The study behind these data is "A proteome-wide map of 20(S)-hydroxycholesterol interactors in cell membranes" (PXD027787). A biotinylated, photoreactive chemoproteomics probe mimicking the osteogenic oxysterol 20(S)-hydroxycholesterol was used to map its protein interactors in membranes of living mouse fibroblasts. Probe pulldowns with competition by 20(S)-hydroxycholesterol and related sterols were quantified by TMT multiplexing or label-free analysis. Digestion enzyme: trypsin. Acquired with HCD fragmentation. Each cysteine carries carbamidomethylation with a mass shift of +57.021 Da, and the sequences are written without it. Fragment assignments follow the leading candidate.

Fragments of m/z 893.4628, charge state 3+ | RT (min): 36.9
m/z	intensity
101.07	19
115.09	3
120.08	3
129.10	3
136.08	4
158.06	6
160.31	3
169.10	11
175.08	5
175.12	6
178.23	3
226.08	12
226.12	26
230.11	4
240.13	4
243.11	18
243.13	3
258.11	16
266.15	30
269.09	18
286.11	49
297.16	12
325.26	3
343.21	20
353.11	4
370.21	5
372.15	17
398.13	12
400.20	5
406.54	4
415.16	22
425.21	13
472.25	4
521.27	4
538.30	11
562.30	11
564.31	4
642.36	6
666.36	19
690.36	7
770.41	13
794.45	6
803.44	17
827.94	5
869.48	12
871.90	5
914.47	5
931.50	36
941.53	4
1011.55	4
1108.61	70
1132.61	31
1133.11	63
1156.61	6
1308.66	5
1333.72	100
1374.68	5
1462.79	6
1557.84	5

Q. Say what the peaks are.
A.
  1333.72 y13
  1108.61 y11
  1133.11 y22++ isotope
  286.11 b2
  1132.61 y22++
  266.15 int. PPA
  226.12 int. QP
  415.16 b3
  343.21 y3
  666.36 int. PAQQLQ
  101.07 immonium Q
  269.09 b2-NH3
  258.11 int. QE
  425.21 int. PAQQ
  770.41 y7
  398.13 b3-NH3
  869.48 y8
  297.16 int. PAQ
  562.30 int. PPAPAQ
  169.10 int. PA
  538.30 int. PAQQL
  642.36 y6
  158.06 b1
  175.12 y1
  370.21 int. QQL
  1557.84 y15-NH3
  472.25 y4
  1011.55 y10
  240.13 int. APA
  230.11 int. QE-CO
  564.31 int. PQPAAV
  243.13 int. LE

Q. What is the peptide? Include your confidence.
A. [+43.0058]-NQEPPAPAQQLQPQPAAVQGLEPAR 85%